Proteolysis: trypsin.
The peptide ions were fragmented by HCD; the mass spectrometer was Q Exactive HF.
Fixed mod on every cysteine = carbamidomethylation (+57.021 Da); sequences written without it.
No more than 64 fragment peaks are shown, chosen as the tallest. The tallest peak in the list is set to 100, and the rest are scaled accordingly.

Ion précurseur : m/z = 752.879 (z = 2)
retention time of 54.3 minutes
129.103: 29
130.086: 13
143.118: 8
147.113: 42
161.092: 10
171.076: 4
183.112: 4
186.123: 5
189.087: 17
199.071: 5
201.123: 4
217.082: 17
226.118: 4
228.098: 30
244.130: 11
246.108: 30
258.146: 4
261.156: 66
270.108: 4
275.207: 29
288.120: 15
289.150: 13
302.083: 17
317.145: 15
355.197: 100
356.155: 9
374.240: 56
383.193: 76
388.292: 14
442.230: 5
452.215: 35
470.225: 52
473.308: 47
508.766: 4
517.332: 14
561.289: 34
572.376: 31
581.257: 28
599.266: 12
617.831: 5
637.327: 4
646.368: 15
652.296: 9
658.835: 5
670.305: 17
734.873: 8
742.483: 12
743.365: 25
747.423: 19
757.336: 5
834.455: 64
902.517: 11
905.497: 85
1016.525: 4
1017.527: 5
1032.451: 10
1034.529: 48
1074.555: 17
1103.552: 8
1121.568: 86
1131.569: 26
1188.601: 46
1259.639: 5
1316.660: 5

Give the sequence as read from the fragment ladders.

For the precursor at m/z 752.879 in charge state 2+, the neutral mass is 1503.743 Da.

y ions, from the C-terminus, starting at water plus a proton (19.018):
y1 147.113: +128.095 = K
y2 261.156: +114.043 = N
y3 374.240: +113.084 = L/I
y4 473.308: +99.068 = V
y5 572.376: +99.068 = V
y7 742.483: +170.107 = a gap that fits A + V, or G + L/I (order open)
y8 902.517: +160.034 = C(+57.02)
y10 1074.555: +172.038 = a gap that fits D + G (order open)
y? 1188.601: +114.046 = a gap consistent with N, or G + G
y? 1259.639: +71.038 = A
y? 1316.660: +57.021 = G
Beyond the last y ion, up to the whole peptide (MH+): 188.09 = a gap that fits S + T (order open)

b ions: N-terminus first, starting mass one proton (1.007):
b2 189.087: +188.080 = a gap that fits G + M, or S + T (order open)
b3 246.108: +57.021 = G
b4 317.145: +71.037 = A

Result: {188.080}GA{114.046}{172.038}C{170.107}VVLNK, incomplete where a mass is shown. Any L could be I.

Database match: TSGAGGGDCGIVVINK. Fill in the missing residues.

- TS: calculated 188.080, observed 188.080
- GG: calculated 114.043, observed 114.046
- GD: calculated 172.048, observed 172.038
- GI: calculated 170.106, observed 170.107
The whole peptide comes to 1503.735 Da, against 1503.743 measured.

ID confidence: probable, 90%
Assigned peaks:
* 147.113 = y1
* 261.156 = y2
* 374.240 = y3
* 473.308 = y4
* 572.376 = y5
* 742.483 = y7
* 902.517 = y8
* 1074.555 = y10
* 1188.601 = y12
* 1259.639 = y13
* 1316.660 = y14
* 658.835 = y14 2+
* 189.087 = b2
* 246.108 = b3
* 317.145 = b4
* 129.103 = y1-H2O
* 130.086 = y1-NH3
* 244.130 = y2-NH3
* 171.076 = b2-H2O
* 228.098 = b3-H2O
* 356.155 = b5-H2O
* 161.092 = a2
* 289.150 = a4